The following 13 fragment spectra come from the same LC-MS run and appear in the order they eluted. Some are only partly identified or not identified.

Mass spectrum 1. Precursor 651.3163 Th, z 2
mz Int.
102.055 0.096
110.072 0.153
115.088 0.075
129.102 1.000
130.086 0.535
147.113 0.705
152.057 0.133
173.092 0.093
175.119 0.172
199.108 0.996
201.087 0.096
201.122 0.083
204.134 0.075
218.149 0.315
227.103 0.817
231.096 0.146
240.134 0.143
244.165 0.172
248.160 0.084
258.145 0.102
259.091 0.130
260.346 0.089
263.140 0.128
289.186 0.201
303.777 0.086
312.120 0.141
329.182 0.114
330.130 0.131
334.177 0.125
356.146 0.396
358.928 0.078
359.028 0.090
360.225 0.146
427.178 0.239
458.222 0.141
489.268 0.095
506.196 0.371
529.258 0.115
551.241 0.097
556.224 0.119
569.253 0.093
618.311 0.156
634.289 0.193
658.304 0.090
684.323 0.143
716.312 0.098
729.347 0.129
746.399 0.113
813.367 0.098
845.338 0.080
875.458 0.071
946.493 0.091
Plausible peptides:
- PEEAEKEEAAAK - 99%
Fragment annotation:
| m/z | ion |
|---|---|
| 147.11 | y1 |
| 218.15 | y2 |
| 289.19 | y3 |
| 360.23 | y4 |
| 489.27 | y5 |
| 618.31 | y6 |
| 746.40 | y7 |
| 875.46 | y8 |
| 946.49 | y9 |
| 227.10 | b2 |
| 356.15 | b3 |
| 427.18 | b4 |
| 556.22 | b5 |
| 684.32 | b6 |
| 813.37 | b7 |
| 129.10 | y1-H2O |
| 130.09 | y1-NH3 |
| 201.12 | y2-NH3 |
| 529.26 | y10-H2O²⁺ |
| 569.25 | b11-H2O²⁺ |
| 199.11 | a2 |
| 173.09 | int. EA-CO |
| 201.09 | int. EA |
| 231.10 | int. EE-CO |
| 240.13 | int. EK-H2O |
| 258.15 | int. EK |
| 259.09 | int. EE |
| 312.12 | int. EEA-H2O |
| 329.18 | int. AEK |
| 330.13 | int. EEA |
| 458.22 | int. EAEK |
| 102.06 | imm. E |

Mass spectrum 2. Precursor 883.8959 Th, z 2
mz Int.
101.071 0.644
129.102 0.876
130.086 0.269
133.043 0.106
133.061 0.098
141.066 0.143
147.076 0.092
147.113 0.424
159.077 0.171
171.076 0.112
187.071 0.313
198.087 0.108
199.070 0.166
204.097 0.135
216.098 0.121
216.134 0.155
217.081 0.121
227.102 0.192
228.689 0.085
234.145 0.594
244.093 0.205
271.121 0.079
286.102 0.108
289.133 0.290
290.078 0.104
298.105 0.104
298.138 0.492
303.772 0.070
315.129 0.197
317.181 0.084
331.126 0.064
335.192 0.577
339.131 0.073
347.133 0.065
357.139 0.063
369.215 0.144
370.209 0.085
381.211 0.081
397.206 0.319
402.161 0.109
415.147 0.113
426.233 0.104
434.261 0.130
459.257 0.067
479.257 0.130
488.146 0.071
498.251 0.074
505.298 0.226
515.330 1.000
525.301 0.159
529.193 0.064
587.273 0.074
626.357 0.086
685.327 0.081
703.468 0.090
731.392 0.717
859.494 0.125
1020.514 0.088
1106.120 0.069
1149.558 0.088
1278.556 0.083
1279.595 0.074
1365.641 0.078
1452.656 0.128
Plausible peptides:
- ADQSSEEC[+57.0215]KPEAVTSK via the M+1 peak - 99%
Fragment annotation:
| m/z | ion |
|---|---|
| 147.11 | y1 |
| 234.15 | y2 |
| 335.19 | y3 |
| 434.26 | y4 |
| 505.30 | y5 |
| 731.39 | y7 |
| 859.49 | y8 |
| 187.07 | b2 |
| 315.13 | b3 |
| 402.16 | b4 |
| 129.10 | y1-H2O |
| 130.09 | y1-NH3 |
| 216.13 | y2-H2O |
| 317.18 | y3-H2O |
| 298.11 | b3-NH3 |
| 159.08 | a2 |
| 298.14 | int. PEA |
| 331.13 | int. DQS |
| 397.21 | int. PEAV |
| 426.23 | int. KPEA |
| 101.07 | imm. Q |
| 133.04 | imm. C(cam) |

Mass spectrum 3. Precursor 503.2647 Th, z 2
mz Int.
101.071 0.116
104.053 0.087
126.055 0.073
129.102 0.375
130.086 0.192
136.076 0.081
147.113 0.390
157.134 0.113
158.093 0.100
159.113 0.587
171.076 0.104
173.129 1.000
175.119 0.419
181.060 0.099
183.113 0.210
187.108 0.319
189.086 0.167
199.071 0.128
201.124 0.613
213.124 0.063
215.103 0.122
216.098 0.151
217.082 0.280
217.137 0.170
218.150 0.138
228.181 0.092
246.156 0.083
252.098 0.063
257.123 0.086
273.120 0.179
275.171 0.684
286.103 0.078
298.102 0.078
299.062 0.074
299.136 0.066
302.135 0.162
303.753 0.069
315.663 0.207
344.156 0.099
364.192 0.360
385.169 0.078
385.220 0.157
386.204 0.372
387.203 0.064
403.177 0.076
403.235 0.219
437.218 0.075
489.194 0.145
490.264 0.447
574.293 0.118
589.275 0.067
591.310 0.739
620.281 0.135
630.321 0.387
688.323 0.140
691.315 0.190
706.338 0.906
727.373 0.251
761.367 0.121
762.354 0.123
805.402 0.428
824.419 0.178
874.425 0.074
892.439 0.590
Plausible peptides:
- ISVDTSQGAK - 99%
Fragment annotation:
| m/z | ion |
|---|---|
| 147.11 | y1 |
| 218.15 | y2 |
| 275.17 | y3 |
| 403.24 | y4 |
| 490.26 | y5 |
| 591.31 | y6 |
| 706.34 | y7 |
| 805.40 | y8 |
| 892.44 | y9 |
| 201.12 | b2 |
| 129.10 | y1-H2O |
| 130.09 | y1-NH3 |
| 385.22 | y4-H2O |
| 386.20 | y4-NH3 |
| 688.32 | y7-H2O |
| 874.43 | y9-H2O |
| 183.11 | b2-H2O |
| 173.13 | a2 |
| 159.11 | int. SV-CO |
| 171.08 | int. TS-H2O |
| 187.11 | int. SV |
| 189.09 | int. TS |
| 199.07 | int. DT-H2O |
| 215.10 | int. VD |
| 216.10 | int. SQ |
| 217.08 | int. DT |
| 257.12 | int. QGA |
| 273.12 | int. SQG |
| 302.14 | int. SVD |
| 344.16 | int. SQGA |
| 101.07 | imm. Q |

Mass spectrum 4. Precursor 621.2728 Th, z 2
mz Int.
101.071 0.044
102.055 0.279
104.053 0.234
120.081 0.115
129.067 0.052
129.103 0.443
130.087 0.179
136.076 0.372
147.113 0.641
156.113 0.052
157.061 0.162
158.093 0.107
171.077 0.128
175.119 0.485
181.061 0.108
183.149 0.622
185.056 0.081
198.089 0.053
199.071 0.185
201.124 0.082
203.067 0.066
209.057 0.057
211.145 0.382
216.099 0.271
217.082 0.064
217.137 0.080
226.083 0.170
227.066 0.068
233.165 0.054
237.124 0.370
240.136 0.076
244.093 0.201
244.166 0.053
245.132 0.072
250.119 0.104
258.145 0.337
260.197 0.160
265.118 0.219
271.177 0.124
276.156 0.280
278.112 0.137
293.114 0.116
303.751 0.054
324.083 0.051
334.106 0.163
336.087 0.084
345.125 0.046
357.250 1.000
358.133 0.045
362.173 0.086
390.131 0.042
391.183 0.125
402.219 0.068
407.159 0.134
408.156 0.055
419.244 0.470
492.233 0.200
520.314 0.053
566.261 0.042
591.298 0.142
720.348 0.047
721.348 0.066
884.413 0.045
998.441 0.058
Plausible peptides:
- NENYEVTDEK via the M+1 peak - 99%
Fragment annotation:
| m/z | ion |
|---|---|
| 147.11 | y1 |
| 276.16 | y2 |
| 391.18 | y3 |
| 492.23 | y4 |
| 591.30 | y5 |
| 720.35 | y6 |
| 244.09 | b2 |
| 358.13 | b3 |
| 129.10 | y1-H2O |
| 130.09 | y1-NH3 |
| 258.15 | y2-H2O |
| 226.08 | b2-H2O |
| 227.07 | b2-NH3 |
| 216.10 | a2 |
| 407.16 | int. ENY |
| 102.06 | imm. E |
| 136.08 | imm. Y |
| 721.35 | y6 13C |

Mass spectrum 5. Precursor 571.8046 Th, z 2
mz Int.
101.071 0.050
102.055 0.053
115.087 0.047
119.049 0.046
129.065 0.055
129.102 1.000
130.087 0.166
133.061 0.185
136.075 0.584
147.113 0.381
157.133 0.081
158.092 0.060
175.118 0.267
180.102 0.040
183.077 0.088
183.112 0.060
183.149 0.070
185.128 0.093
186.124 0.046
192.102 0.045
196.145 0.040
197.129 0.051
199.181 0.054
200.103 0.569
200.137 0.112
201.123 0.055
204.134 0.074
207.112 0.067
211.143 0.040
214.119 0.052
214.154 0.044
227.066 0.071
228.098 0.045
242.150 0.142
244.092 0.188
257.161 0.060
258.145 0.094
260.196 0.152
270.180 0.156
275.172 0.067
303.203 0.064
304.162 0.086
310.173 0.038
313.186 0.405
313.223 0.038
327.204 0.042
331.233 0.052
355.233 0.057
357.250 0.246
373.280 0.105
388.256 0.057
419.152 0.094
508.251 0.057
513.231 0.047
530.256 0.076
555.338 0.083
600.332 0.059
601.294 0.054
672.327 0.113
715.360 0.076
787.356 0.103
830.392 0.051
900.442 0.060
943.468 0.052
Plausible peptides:
- AKLDN[+0.9840]NEPLK - 90%
- AKLDNN[+0.9840]EPLK - 10%
Fragment annotation (top candidate):
| m/z | ion |
|---|---|
| 147.11 | y1 |
| 260.20 | y2 |
| 357.25 | y3 |
| 600.33 | y5 |
| 715.36 | y6 |
| 830.39 | y7 |
| 943.47 | y8 |
| 200.14 | b2 |
| 313.22 | b3 |
| 129.10 | y1-H2O |
| 130.09 | y1-NH3 |
| 183.11 | b2-NH3 |
| 102.06 | imm. E |

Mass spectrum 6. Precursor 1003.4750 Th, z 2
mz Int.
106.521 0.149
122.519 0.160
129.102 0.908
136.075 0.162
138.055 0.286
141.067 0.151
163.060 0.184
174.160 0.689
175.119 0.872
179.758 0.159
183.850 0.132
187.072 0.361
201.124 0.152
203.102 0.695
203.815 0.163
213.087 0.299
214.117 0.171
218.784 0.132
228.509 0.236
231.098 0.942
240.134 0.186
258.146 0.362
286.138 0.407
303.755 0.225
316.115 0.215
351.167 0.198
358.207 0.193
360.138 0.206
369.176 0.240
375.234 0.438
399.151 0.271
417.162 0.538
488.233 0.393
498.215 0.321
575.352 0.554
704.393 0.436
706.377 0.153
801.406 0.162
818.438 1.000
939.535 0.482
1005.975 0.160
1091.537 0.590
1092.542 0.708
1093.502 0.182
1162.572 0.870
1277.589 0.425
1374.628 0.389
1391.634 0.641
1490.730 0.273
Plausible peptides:
- TEEGVVNN[+0.9840]AGTDNESISIR - 85%
- another sequence or form - 15%
Fragment annotation:
| m/z | ion |
|---|---|
| 175.12 | y1 |
| 375.23 | y3 |
| 575.35 | y5 |
| 704.39 | y6 |
| 818.44 | y7 |
| 1091.54 | y10 |
| 1162.57 | y11 |
| 1277.59 | y12 |
| 1391.63 | y13 |
| 231.10 | b2 |
| 360.14 | b3 |
| 417.16 | b4 |
| 358.21 | y3-NH3 |
| 801.41 | y7-NH3 |
| 1374.63 | y13-NH3 |
| 213.09 | b2-H2O |
| 399.15 | b4-H2O |
| 498.22 | b5-H2O |
| 203.10 | a2 |
| 187.07 | int. EG |
| 201.12 | int. SI |
| 214.12 | int. VN |
| 286.14 | int. EGV |
| 316.12 | int. EEG |
| 1092.54 | y10 13C |

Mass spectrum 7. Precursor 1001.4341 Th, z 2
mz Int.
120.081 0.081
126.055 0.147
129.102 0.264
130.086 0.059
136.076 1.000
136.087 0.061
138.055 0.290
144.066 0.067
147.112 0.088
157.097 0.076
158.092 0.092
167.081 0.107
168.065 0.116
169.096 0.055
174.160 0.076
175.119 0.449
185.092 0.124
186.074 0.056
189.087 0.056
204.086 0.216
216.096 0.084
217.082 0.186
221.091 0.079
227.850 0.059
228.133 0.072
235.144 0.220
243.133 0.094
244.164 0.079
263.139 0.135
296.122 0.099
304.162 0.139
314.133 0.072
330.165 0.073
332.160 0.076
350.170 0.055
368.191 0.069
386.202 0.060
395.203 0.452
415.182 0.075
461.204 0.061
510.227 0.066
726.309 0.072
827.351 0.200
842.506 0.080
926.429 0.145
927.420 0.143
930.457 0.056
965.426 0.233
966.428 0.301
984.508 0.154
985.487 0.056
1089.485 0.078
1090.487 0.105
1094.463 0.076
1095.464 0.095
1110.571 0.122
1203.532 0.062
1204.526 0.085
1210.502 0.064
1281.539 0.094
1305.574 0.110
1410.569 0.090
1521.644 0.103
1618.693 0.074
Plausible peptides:
- YVSEIEADEPGN[+0.9840]FTNC[+57.0215]R - 65%
- YVSEIEADEPGNFTN[+0.9840]C[+57.0215]R - 15%
- another sequence or form - 20%
Fragment annotation (top candidate):
| m/z | ion |
|---|---|
| 175.12 | y1 |
| 966.43 | y8 |
| 1095.46 | y9 |
| 1210.50 | y10 |
| 1281.54 | y11 |
| 1410.57 | y12 |
| 263.14 | b2 |
| 350.17 | b3 |
| 1305.57 | b12 |
| 158.09 | y1-NH3 |
| 332.16 | b3-H2O |
| 461.20 | b4-H2O |
| 235.14 | a2 |
| 120.08 | imm. F |
| 136.08 | imm. Y |

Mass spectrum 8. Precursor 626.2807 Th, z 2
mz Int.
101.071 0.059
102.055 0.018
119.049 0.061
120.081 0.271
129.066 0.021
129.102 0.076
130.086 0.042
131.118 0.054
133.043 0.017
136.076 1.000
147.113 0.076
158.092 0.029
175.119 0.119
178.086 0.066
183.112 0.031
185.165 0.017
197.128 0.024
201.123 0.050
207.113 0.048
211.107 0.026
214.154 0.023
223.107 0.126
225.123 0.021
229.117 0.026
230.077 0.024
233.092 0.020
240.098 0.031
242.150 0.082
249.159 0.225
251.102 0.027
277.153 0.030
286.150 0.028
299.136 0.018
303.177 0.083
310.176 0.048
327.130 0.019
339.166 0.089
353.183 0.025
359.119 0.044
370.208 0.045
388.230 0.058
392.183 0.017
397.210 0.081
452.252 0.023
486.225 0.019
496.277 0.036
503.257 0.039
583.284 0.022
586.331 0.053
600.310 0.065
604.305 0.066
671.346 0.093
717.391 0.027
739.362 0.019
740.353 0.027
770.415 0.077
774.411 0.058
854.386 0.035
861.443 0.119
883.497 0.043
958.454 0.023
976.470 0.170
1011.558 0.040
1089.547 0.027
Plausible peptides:
- YSFN[+0.9840]NEVSYK - 65%
- YSFNN[+0.9840]EVSYK - 25%
Fragment annotation (top candidate):
| m/z | ion |
|---|---|
| 147.11 | y1 |
| 310.18 | y2 |
| 397.21 | y3 |
| 496.28 | y4 |
| 739.36 | y6 |
| 854.39 | y7 |
| 251.10 | b2 |
| 129.10 | y1-H2O |
| 130.09 | y1-NH3 |
| 233.09 | b2-H2O |
| 223.11 | a2 |
| 201.12 | int. EV-CO |
| 211.11 | int. EV-H2O |
| 229.12 | int. EV |
| 230.08 | int. N[+0.9840]N |
| 359.12 | int. N[+0.9840]NE |
| 102.06 | imm. E |
| 120.08 | imm. F |
| 136.08 | imm. Y |

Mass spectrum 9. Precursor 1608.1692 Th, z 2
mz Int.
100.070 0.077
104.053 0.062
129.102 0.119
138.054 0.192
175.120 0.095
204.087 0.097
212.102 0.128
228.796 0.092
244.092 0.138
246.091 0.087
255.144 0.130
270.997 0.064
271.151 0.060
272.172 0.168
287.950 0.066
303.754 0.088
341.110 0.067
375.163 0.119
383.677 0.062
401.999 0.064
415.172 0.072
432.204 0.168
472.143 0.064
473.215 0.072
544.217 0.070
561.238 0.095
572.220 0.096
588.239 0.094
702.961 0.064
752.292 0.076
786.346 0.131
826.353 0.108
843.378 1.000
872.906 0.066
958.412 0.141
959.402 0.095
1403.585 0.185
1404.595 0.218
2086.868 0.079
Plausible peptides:
- DGAMNVTDNQDGAPNYFPNSFN[+0.9840]GPQEC[+57.0215]PR via the M+2 peak - 90%
Fragment annotation:
| m/z | ion |
|---|---|
| 175.12 | y1 |
| 272.17 | y2 |
| 432.20 | y3 |
| 561.24 | y4 |
| 786.35 | y6 |
| 843.38 | y7 |
| 958.41 | y8 |
| 1403.59 | y12 |
| 244.09 | b3 |
| 588.24 | b6 |
| 255.14 | y2-NH3 |
| 415.17 | y3-NH3 |
| 544.22 | y4-NH3 |
| 826.35 | y7-NH3 |
| 472.14 | b5-NH3 |
| 212.10 | int. PN |
| 246.09 | int. MN |
| 375.16 | int. PNY |
| 104.05 | imm. M |
| 1404.60 | y12 13C |

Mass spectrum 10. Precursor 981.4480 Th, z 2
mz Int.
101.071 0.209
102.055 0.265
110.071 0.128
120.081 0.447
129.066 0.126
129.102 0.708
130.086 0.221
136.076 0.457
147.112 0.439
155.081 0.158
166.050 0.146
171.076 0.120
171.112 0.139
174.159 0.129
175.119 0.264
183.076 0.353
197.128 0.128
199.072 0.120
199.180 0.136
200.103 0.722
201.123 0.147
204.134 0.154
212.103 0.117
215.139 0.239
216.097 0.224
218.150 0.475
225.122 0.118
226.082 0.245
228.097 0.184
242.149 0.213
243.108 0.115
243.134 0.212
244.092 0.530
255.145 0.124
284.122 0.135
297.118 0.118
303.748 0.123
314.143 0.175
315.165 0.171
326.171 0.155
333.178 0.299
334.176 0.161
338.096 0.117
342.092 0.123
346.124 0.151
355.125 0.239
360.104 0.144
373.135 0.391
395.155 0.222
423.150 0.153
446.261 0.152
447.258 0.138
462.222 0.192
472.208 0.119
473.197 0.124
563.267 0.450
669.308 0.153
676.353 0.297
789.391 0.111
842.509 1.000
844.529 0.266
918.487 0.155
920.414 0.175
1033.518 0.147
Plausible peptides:
- AQNEELEDDLQ[+0.9840]LTEDAK - 95%
Fragment annotation:
| m/z | ion |
|---|---|
| 147.11 | y1 |
| 218.15 | y2 |
| 333.18 | y3 |
| 462.22 | y4 |
| 563.27 | y5 |
| 676.35 | y6 |
| 918.49 | y8 |
| 1033.52 | y9 |
| 200.10 | b2 |
| 314.14 | b3 |
| 129.10 | y1-H2O |
| 130.09 | y1-NH3 |
| 201.12 | y2-NH3 |
| 315.17 | y3-H2O |
| 183.08 | b2-NH3 |
| 297.12 | b3-NH3 |
| 342.09 | int. EDD-H2O |
| 346.12 | int. TED |
| 355.13 | int. NEE-H2O |
| 360.10 | int. EDD |
| 373.14 | int. NEE |
| 101.07 | imm. Q |
| 102.06 | imm. E |

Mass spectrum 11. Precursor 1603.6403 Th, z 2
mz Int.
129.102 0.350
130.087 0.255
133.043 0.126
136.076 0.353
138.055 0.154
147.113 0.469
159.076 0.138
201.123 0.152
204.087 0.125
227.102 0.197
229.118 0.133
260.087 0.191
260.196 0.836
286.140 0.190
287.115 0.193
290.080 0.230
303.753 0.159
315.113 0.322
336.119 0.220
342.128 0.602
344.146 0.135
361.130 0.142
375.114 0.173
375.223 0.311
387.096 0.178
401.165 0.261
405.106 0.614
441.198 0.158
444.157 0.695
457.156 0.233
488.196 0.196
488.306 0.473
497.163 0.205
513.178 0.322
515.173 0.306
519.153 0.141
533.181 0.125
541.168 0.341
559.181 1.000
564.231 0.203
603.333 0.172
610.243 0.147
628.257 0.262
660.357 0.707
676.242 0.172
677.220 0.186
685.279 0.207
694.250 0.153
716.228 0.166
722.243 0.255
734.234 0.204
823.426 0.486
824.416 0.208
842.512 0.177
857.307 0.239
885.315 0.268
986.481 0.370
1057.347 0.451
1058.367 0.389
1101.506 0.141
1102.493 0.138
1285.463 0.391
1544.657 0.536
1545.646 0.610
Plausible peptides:
- IGDSDGTGNC[+57.0215]EDPEDVPGC[+57.0215]EDYYGDLDLK via the M+1 peak - 85%
- another sequence or form - 15%
Fragment annotation:
| m/z | ion |
|---|---|
| 147.11 | y1 |
| 260.20 | y2 |
| 375.22 | y3 |
| 488.31 | y4 |
| 603.33 | y5 |
| 660.36 | y6 |
| 823.43 | y7 |
| 986.48 | y8 |
| 1101.51 | y9 |
| 1544.66 | y13 |
| 286.14 | b3 |
| 488.20 | b5 |
| 129.10 | y1-H2O |
| 130.09 | y1-NH3 |
| 628.26 | b7-H2O |
| 685.28 | b8-H2O |
| 260.09 | int. GDS |
| 315.11 | int. PGC[+57.0215] |
| 336.12 | int. YGD |
| 342.13 | int. EDP |
| 344.15 | int. EDV |
| 375.11 | int. GDSD |
| 387.10 | int. C[+57.0215]ED-H2O |
| 401.17 | int. GDLD |
| 405.11 | int. C[+57.0215]ED |
| 441.20 | int. PEDV |
| 444.16 | int. PGC[+57.0215]E |
| 457.16 | int. DPED |
| 519.15 | int. NC[+57.0215]ED |
| 559.18 | int. PGC[+57.0215]ED |
| 722.24 | int. PGC[+57.0215]EDY |
| 133.04 | imm. C(cam) |
| 136.08 | imm. Y |

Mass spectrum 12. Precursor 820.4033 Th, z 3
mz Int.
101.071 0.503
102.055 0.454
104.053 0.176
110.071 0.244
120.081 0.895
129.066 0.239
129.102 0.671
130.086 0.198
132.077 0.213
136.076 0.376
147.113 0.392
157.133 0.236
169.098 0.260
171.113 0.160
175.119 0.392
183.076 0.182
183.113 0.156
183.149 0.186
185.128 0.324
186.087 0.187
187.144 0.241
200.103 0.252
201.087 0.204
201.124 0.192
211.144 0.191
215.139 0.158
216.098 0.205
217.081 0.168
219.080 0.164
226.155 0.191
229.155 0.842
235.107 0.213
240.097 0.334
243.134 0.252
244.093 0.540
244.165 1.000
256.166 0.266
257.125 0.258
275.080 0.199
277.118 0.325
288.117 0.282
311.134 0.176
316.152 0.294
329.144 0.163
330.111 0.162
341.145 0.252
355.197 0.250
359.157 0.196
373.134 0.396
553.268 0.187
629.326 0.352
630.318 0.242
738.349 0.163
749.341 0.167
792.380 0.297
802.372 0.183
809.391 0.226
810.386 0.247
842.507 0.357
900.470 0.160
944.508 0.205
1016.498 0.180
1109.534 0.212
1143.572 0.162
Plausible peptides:
- MSEAALAAIEAQQQDGTIGQAEPK via the M+2 peak - 85%
- another sequence or form - 15%
Fragment annotation:
| m/z | ion |
|---|---|
| 147.11 | y1 |
| 244.17 | y2 |
| 629.33 | y6 |
| 900.47 | y9 |
| 1143.57 | y11 |
| 219.08 | b2 |
| 129.10 | y1-H2O |
| 130.09 | y1-NH3 |
| 226.16 | y2-H2O |
| 355.20 | y3-H2O |
| 330.11 | b3-H2O |
| 101.07 | imm. Q |
| 102.06 | imm. E |
| 104.05 | imm. M |

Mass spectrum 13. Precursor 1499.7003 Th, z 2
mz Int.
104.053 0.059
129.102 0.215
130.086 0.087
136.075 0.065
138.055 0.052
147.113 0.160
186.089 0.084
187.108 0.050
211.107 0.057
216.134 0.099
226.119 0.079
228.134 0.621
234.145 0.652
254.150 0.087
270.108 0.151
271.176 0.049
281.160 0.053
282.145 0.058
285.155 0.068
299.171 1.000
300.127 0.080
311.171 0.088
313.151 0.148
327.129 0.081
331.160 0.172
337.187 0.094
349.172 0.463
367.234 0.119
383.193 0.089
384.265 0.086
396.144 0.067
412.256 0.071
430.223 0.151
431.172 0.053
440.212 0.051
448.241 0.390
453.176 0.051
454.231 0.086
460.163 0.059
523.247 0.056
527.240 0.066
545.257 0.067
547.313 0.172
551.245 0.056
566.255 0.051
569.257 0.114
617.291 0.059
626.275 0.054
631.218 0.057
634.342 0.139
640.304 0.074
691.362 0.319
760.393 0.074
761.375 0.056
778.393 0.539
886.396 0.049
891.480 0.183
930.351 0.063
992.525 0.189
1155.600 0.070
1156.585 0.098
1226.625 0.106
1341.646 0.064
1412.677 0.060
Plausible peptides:
- LNALMGGGGAC[+57.0215]GSGPGDIADAYTLSGSVVDSK via the M+1 peak - 99%
Fragment annotation:
| m/z | ion |
|---|---|
| 147.11 | y1 |
| 234.15 | y2 |
| 349.17 | y3 |
| 448.24 | y4 |
| 547.31 | y5 |
| 634.34 | y6 |
| 691.36 | y7 |
| 778.39 | y8 |
| 891.48 | y9 |
| 992.53 | y10 |
| 1226.63 | y12 |
| 1341.65 | y13 |
| 1412.68 | y14 |
| 228.13 | b2 |
| 299.17 | b3 |
| 412.26 | b4 |
| 129.10 | y1-H2O |
| 130.09 | y1-NH3 |
| 216.13 | y2-H2O |
| 331.16 | y3-H2O |
| 211.11 | b2-NH3 |
| 281.16 | b3-H2O |
| 282.15 | b3-NH3 |
| 271.18 | a3 |
| 186.09 | int. NA |
| 187.11 | int. SV |
| 270.11 | int. PGD |
| 327.13 | int. GPGD |
| 383.19 | int. PGDI |
| 454.23 | int. PGDIA |
| 569.26 | int. PGDIAD |
| 104.05 | imm. M |
| 136.08 | imm. Y |

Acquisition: Sample: Drosophila melanogaster. Experimental condition: extract: affinity pull-down. The digest was prepared with trypsin. How were the spectra acquired? On Q Exactive, using HCD.